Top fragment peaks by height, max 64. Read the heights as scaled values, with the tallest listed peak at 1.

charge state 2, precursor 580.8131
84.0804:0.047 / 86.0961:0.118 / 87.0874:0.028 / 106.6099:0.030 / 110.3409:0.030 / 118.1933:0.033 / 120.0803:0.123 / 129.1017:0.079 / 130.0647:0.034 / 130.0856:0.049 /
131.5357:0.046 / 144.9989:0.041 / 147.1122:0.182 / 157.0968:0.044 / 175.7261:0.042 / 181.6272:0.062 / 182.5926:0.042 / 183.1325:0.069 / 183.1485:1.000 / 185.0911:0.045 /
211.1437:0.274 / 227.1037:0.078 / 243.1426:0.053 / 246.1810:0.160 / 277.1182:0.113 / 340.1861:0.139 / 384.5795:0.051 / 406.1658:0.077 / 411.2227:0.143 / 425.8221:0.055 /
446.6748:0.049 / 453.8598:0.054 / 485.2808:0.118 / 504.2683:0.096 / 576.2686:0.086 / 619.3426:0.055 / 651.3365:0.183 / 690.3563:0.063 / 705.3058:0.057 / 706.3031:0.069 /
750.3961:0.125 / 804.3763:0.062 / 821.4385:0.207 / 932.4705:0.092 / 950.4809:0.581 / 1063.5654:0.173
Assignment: PIEAVFEEVK (99%)
Modifications: none
Molecular formula: C54H85N11O17
Calculated monoisotopic mass: 1159.6125 Da
Precursor error: -0.7 ppm
Matched intensity: 73%
Bond coverage: 8 of 9
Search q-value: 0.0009
Residues whose order the peaks leave open: none
Fragment annotation:
183.1485  a_2
950.4809  y_8
211.1437  b_2
821.4385  y_7
651.3365  y_5
147.1122  y_1
1063.5654  y_9
246.1810  y_2
411.2227  b_4
340.1861  b_3
750.3961  y_6
120.0803  imm. F
86.0961  imm. L/I
277.1182  FE internal
504.2683  y_4
932.4705  y_8-H2O
129.1017  y_1-H2O
130.0856  y_1-NH3
84.0804  imm. K-NH3

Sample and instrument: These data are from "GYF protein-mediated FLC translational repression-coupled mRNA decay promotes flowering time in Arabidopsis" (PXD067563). Origin (species): Arabidopsis thaliana. The sample: material: seedlings; time: 1 week old; genotype: gyf-1 complemented with pGYF1-GYF1-GFP; treatment: GFP-Trap pull-down; extract: GFP-Trap immunoprecipitate, on-bead digest. Digestion of the proteins employed trypsin. Data were collected with HCD fragmentation on Orbitrap Eclipse.